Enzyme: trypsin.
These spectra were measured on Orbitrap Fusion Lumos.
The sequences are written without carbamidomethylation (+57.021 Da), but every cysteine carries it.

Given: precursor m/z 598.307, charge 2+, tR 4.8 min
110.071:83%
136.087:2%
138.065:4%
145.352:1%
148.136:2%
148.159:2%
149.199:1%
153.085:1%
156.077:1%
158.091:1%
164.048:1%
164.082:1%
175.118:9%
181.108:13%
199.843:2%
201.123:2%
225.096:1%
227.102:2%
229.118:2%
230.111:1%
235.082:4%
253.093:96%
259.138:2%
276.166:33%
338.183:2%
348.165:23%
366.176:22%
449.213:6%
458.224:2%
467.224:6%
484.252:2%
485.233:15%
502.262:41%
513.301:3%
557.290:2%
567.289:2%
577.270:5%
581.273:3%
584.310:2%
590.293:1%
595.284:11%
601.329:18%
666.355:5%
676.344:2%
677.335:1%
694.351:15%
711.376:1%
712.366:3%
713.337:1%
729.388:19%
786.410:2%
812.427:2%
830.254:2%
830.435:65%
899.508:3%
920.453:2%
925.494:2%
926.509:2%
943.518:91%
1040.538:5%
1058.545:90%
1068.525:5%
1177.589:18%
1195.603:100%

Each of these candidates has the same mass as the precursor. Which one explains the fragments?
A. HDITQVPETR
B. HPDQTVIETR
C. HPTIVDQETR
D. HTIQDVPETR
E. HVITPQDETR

A, which is HDITQVPETR. How many b and y ions match? 14 for A, 4 for B, 4 for C, 8 for D and 4 for E.

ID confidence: 0.99
Matched peaks:
- y1, 175.118
- y2, 276.166
- y4, 502.262
- y5, 601.329
- y6, 729.388
- y7, 830.435
- y8, 943.518
- y9, 1058.545
- b2, 253.093
- b3, 366.176
- b4, 467.224
- b5, 595.284
- b6, 694.351
- b8, 920.453
- y1-NH3, 158.091
- y2-NH3, 259.138
- y4-H2O, 484.252
- y4-NH3, 485.233
- y6-H2O, 711.376
- y6-NH3, 712.366
- y7-H2O, 812.427
- y9-H2O, 1040.538
- b2-H2O, 235.082
- b3-H2O, 348.165
- b4-H2O, 449.213
- b5-H2O, 577.270
- b6-H2O, 676.344
- a2, 225.096
- a3, 338.183
- a5, 567.289
- a6, 666.355
- precursor, 1195.603
- int DI-CO, 201.123
- int PE, 227.102
- int DI, 229.118
- int TQ, 230.111
- int DITQ, 458.224
- Imm-H, 110.071